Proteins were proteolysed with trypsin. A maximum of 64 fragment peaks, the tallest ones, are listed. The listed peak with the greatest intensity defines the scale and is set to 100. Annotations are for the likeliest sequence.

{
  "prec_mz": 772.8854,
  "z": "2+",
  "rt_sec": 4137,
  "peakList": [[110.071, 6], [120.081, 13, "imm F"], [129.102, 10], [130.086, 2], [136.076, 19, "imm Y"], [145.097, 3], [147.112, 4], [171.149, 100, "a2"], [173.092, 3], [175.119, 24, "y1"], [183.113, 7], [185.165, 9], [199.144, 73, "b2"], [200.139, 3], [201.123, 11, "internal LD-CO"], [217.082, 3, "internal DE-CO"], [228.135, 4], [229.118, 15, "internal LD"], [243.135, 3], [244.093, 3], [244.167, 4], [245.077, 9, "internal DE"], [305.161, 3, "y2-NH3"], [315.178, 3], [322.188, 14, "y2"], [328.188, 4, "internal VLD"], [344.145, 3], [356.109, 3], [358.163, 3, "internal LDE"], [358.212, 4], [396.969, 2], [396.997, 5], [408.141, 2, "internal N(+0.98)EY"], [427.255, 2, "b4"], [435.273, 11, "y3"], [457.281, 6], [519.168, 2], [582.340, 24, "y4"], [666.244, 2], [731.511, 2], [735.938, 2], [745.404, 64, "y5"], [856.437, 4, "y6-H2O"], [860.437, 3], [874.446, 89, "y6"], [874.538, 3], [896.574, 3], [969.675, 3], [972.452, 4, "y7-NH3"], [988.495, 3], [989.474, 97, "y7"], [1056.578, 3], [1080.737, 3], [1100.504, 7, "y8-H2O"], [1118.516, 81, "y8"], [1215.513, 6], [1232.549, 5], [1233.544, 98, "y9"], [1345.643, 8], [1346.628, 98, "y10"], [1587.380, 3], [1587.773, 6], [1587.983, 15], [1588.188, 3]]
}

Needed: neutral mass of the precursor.
1543.756 Da, obtained as 2 × (m/z − 1.00728).

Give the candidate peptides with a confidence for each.
1. VVLDEN(+0.98)EYFLFR - near certain

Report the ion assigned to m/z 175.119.
Ion: y1. m/z: 175.119. Corresponds to the last residue (R), charge 1+.